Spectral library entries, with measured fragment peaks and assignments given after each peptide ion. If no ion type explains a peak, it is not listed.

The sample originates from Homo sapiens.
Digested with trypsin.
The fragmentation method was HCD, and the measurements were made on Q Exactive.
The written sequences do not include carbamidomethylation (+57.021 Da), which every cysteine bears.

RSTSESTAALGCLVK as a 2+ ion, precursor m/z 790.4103
[
129.102   25% y1-18
130.085   12% y1-17
133.042   17% imm C(cam)
147.111   17% y1
246.180   17% y2
328.159   14% b3-17
359.264   15% y3
519.299   29% y4
576.316   100% y5
611.281   24% b12^2
689.401   58% y6
760.439   67% y7
831.478   49% y8
932.523   26% y9
]
Confidence: confident